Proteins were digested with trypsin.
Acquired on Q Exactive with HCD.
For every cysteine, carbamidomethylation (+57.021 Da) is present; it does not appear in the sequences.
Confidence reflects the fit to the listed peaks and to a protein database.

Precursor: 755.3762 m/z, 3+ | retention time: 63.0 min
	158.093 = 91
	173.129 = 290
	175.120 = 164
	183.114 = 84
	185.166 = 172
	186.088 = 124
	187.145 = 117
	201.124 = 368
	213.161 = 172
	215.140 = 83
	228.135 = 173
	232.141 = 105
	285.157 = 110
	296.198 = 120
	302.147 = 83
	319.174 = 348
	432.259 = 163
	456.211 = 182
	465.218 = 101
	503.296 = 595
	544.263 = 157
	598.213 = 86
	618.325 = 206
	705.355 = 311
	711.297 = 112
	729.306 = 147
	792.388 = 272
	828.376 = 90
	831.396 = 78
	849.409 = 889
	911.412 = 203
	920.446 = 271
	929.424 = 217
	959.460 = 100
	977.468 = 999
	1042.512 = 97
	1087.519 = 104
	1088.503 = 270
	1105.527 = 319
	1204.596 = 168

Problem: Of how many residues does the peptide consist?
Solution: 23 residues in total.

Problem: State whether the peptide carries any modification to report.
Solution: Negative.

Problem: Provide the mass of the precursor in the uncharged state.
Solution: Computed: 2263.107 Da. Method: (m/z − 1.00728) × 3.

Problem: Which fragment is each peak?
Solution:
- 175.12: y1
- 232.14: y2
- 319.17: y3
- 432.26: y4
- 503.30: y5
- 618.33: y6
- 705.36: y7
- 792.39: y8
- 849.41: y9
- 920.45: y10
- 977.47: y11
- 1105.53: y12
- 1204.60: y13
- 201.12: b2
- 158.09: y1-NH3
- 302.15: y3-NH3
- 831.40: y9-H2O
- 959.46: y11-H2O
- 1087.52: y12-H2O
- 1088.50: y12-NH3
- 544.26: y12-H2O++
- 183.11: b2-H2O
- 296.20: b3-H2O
- 828.38: b8-H2O
- 929.42: b9-H2O
- 1042.51: b10-H2O
- 173.13: a2
- 185.17: internal-IV-CO
- 186.09: internal-QG
- 187.15: internal-TI-CO
- 213.16: internal-IV
- 215.14: internal-TI
- 228.14: internal-VQ
- 285.16: internal-VQG

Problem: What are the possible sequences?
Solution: VTIDSDNTTIVQGAGSSDAISGR
Probability: 0.99

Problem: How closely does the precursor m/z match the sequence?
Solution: The m/z calculates to 755.3715, so the error is +6.2 ppm.